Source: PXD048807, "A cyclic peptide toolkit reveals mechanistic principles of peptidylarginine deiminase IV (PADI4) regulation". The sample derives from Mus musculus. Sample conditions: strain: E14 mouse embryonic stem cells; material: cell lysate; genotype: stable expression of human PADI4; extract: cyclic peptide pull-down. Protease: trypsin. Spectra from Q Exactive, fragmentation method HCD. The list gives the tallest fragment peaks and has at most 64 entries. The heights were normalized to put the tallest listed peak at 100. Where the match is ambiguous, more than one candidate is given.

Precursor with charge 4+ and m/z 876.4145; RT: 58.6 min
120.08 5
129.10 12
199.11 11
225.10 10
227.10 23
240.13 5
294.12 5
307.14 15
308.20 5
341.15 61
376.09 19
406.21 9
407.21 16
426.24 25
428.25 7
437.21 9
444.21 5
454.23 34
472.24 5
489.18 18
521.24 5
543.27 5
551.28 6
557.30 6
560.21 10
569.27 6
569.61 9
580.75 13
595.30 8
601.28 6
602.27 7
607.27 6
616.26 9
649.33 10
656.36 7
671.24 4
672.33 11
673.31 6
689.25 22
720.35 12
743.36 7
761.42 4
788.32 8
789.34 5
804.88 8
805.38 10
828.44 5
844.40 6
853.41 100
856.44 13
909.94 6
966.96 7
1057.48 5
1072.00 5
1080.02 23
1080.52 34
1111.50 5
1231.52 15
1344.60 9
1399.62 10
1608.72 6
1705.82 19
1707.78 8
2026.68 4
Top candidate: SHC[+47.9847]IAEVEKDAIPENLPPLTADFAEDKDVC[+57.0215]K
Assignment confidence: fairly high, 90%
Backbone bonds with an ion: 18 of 30; Neutral mass: 3501.629 Da; Order not shown by the fragments: S1-H2, E8-D10, P13-E14, P18-D22, F23-D26, C30-K31
What each peak is: y2 = 307.14; y3 = 406.21; y4 = 521.24; y5 = 649.33; y9 = 1111.50; y14(2+) = 804.88; y15 = 1705.82; y15(2+) = 853.41; y15(3+) = 569.27; y16(2+) = 909.94; y17(2+) = 966.96; y19(2+) = 1080.02; y19(3+) = 720.35; b2 = 225.10; b3 = 376.09; b4 = 489.18; b5 = 560.21; b6 = 689.25; b7 = 788.32; b10(2+) = 580.75; b11 = 1231.52; b11(2+) = 616.26; b12 = 1344.60; y1-H2O = 129.10; y15-H2O(2+) = 844.40; internal PE-CO = 199.11; internal PE = 227.10; internal LPP = 308.20; internal PEN = 341.15; internal KDAI = 428.25; internal EKDA = 444.21; internal IPEN = 454.23; internal VEKD = 472.24; internal PENLP = 551.28; internal PPLTAD = 595.30; immonium F = 120.08; y15(3+)+i = 569.61; y14(2+)+i = 805.38; y19(2+)+i = 1080.52